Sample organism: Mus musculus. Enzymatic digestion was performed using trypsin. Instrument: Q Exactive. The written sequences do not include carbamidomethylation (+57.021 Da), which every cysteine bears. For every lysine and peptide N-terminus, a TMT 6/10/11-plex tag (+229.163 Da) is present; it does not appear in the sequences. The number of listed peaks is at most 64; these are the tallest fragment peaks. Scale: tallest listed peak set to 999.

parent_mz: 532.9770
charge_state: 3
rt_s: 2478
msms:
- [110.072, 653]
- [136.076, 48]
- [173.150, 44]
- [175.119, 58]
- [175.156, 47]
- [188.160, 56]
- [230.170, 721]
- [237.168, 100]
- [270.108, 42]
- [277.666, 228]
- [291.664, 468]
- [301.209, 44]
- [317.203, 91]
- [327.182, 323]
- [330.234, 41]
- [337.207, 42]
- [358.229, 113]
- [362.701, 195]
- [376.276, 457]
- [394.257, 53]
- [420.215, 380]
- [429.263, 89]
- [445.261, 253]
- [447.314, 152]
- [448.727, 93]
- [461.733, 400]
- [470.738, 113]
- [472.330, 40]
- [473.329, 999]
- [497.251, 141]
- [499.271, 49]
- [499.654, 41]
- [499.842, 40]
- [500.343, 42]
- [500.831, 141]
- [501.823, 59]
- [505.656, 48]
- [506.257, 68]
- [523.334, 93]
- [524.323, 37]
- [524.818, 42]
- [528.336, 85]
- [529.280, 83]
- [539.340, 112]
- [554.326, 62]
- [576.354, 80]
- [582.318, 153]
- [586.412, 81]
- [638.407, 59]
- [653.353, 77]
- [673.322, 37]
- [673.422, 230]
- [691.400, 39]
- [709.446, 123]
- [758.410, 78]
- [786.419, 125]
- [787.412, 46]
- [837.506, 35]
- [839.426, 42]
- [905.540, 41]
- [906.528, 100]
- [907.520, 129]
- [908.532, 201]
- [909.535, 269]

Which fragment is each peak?
y1 (376.276), y2 (473.329), y2(2+) (237.168), y3 (586.412), b1 (317.203), b2 (445.261), b3 (582.318), b3(2+) (291.664), b4 (653.353), b4(2+) (327.182), b5(2+) (362.701), b6 (839.426), b6(2+) (420.215), b7(2+) (470.738), b8(2+) (506.257), b7-H2O(2+) (461.733), b8-H2O(2+) (497.251), a3 (554.326), immonium H (110.072), tag ion (230.170)

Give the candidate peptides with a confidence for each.
1. SQHAADTALPK, 99%